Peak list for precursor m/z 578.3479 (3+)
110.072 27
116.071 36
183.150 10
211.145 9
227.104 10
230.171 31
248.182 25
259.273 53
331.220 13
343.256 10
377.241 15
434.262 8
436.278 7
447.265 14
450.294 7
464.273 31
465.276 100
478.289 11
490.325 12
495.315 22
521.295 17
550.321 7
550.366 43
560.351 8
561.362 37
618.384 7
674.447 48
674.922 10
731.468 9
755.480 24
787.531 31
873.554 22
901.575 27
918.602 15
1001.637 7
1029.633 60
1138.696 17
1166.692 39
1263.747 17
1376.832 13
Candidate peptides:
* [TMT6plex]-IFAILNQHPIIQP, probability 0.99
PTMs: a TMT 6/10/11-plex tag on the N-terminus; Formula: C80[13C]4H134N19[15N]O19; Precursor error: -1.2 ppm; Share of listed intensity explained: 49%; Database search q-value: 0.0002; Protein: Surfactin synthase thioesterase subunit (srfAD, Q08788); Location: 230-242; Neutral mass: 1732.022 Da
Matched peaks: 110.07 [H immonium] | 116.07 [y1+] | 183.15 [internal-PI-CO] | 211.15 [internal-PI] | 227.10 [y2-NH3+] | 230.17 [tag ion] | 343.26 [b1+] | 490.33 [b2+] | 550.32 [y5-NH3+] | 561.36 [b3+] | 674.45 [b4+] | 787.53 [b5+] | 901.58 [b6+] | 1001.64 [a7+] | 1029.63 [b7+] | 1138.70 [a8+] | 1166.69 [b8+] | 1263.75 [b9+] | 1376.83 [b10+]

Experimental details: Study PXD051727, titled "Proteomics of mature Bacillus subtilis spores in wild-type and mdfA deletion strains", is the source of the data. Sample from Bacillus subtilis PY79. Sample conditions: strain: PY79; material: mature spores; extract: high pH reversed-phase peptide fraction; fraction: 8. Digestion of the proteins employed trypsin. The instrument in this experiment was Orbitrap Fusion.